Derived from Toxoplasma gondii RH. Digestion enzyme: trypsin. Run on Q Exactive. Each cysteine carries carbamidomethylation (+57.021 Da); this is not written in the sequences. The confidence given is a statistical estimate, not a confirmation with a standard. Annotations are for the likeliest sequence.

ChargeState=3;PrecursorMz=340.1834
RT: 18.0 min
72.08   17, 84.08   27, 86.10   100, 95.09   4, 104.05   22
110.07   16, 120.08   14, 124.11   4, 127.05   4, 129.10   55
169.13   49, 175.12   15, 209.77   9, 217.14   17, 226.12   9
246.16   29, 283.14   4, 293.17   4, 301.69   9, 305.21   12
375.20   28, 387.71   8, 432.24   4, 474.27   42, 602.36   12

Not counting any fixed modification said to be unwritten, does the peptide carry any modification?
The answer is no.

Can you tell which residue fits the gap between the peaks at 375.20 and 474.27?
The gap equals 99.07 and corresponds to valine (V), which has a residue mass of 99.07.

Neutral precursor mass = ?
The neutral mass is 1017.528 Da, from (m/z − 1.00728) × 3.

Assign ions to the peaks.
175.12 [y1+ +R], 246.16 [y2+ +A], 375.20 [y3+ +E], 474.27 [y4+ +V], 602.36 [y5+ +K], 301.69 [y5++], 387.71 [y7++ +GD], 293.17 [y5-NH3++], 217.14 [a2+], 72.08 [V immonium], 84.08 [K-NH3 immonium], 86.10 [L/I immonium], 104.05 [M immonium]

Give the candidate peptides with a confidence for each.
LMGDKVEAR (confident)

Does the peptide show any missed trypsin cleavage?
The missed-cleavage count is 1, with no cut after K5.

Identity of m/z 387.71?
Identity of m/z 387.71: y7++ - the last 7 residues (GDKVEAR), charge 2+.